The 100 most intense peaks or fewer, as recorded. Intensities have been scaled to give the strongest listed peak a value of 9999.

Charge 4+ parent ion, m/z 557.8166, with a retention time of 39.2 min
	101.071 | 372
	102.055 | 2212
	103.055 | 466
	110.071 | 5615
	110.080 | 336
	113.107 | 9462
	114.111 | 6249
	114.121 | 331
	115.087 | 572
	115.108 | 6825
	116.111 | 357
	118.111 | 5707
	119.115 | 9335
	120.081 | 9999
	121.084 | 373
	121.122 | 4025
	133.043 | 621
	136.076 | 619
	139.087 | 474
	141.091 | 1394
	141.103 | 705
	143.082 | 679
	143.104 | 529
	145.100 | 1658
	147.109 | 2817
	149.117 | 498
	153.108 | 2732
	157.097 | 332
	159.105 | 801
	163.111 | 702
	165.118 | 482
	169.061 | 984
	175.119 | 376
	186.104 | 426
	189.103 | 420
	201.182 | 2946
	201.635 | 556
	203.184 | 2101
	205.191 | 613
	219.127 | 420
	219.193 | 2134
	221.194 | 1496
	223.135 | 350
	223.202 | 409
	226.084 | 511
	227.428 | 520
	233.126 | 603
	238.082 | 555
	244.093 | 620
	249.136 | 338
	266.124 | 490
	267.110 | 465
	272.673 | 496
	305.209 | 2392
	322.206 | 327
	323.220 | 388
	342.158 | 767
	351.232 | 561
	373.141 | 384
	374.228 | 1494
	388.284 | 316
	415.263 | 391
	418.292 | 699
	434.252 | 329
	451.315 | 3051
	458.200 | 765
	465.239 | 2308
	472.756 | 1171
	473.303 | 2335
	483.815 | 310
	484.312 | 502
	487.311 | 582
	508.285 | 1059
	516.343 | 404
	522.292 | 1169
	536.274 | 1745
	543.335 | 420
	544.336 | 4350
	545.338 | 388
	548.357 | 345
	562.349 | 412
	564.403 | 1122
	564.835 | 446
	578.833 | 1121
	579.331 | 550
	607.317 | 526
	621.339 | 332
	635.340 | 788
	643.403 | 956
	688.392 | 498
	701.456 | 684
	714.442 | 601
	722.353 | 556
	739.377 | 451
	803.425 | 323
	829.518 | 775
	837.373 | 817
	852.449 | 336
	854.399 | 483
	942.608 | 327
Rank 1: [iTRAQ8plex]-PAAVAAENEEIGAHIK[iTRAQ8plex] (very high)
Modifications: an iTRAQ 8-plex tag on the N-terminus and an iTRAQ 8-plex tag on K16
Elemental formula: C84[13C]14H162N26[15N]2O30
Theoretical neutral mass: 2227.2422 Da
Error: -2.2 ppm
Matched intensity: 51%
Cleavages seen: 9 of 15
Observed mass: 2227.237 Da
Stretches of unproven order: P1-A2, A6-E10, G12-A13
Peak identities:
ion	m/z
reporter	113.107
reporter	119.115
reporter	115.108
reporter	114.111
reporter	118.111
immonium H	110.071
b3	544.336
reporter	121.122
y1	451.315
whole tag	305.209
b2	473.303
immonium E	102.055
y2	564.403
b4	643.403
y5	829.518
y3	701.456
b5	714.442
y3^2	351.232
GAH internal	266.124
a3	516.343
y5^2	415.263
b3 13C	545.338
reporter	116.111
reporter	114.121
y6	942.608

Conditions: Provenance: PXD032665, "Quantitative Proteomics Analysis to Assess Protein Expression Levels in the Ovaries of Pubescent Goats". Sample origin: Capra hircus. The sample: strain: Anhui white goat; material: ovary; itraq mix: prepubertal and pubertal ovaries. The peptides come from proteins digested with trypsin. Measurements were performed with Q Exactive HF as the instrument.